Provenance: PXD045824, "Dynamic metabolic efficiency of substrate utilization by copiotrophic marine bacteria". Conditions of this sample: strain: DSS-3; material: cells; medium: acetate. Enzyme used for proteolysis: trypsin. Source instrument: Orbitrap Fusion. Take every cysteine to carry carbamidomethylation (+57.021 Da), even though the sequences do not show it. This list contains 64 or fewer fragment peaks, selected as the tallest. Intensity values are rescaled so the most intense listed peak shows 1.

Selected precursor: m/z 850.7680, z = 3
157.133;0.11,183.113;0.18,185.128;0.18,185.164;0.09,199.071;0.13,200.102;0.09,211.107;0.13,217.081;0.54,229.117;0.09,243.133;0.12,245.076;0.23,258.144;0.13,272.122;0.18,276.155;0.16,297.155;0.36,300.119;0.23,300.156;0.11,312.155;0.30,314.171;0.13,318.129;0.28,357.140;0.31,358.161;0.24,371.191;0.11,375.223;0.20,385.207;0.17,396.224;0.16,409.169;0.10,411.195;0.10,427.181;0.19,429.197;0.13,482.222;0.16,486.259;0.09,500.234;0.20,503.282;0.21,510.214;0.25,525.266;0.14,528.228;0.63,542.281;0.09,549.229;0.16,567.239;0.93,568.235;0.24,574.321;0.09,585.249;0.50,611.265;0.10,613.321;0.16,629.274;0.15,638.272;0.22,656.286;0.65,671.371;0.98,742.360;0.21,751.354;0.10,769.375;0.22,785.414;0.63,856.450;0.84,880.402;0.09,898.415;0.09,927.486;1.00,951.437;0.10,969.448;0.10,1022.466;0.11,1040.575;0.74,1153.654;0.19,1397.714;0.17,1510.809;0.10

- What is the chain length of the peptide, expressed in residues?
  A total of 25 residues.

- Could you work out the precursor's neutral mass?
  In daltons, 2549.282, from (m/z − 1.00728) × 3.

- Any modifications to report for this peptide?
  Yes, it has cyclisation to pyroglutamate on the N-terminus.

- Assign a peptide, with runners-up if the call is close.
  (pyro)-QVTDTGAIEAALDEIIAANPAQVEK
Posterior probability: 99%

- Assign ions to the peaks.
  y9 (927.486), y6 (671.371), b6-H2O (567.239), y8 (856.450), y10 (1040.575), b7 (656.286), b5 (528.228), y7 (785.414), internal-TD (217.081), b6 (585.249), internal-PAQ (297.155), b3 (312.155), internal-TDT (318.129), b5-H2O (510.214), internal-LDE (358.161), internal-DE (245.076), internal-TDT-H2O (300.119), b7-H2O (638.272), b8 (769.375), y4 (503.282), y3 (375.223), a5 (500.234), b4 (427.181), y11 (1153.654), a2 (183.113), internal-EAA (272.122), internal-AI (185.128), internal-AIEA (385.207), y13 (1397.714), y2 (276.155), internal-PAQV (396.224), internal-PAQVE (525.266), y2-H2O (258.144), internal-AIE (314.171), b2 (211.107), internal-TD-H2O (199.071), internal-ALDE (429.197), internal-IE (243.133), internal-GAIE (371.191), internal-AI-CO (157.133), internal-ALD (300.156), b10 (969.448), y14 (1510.809), b4-H2O (409.169), internal-NPAQ (411.195), b8-H2O (751.354), b10-H2O (951.437), internal-AQ (200.102), y5 (574.321), b9-H2O (880.402), y4-NH3 (486.259), internal-LD (229.117), b9 (898.415)

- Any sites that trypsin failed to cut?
  Missed sites: 0.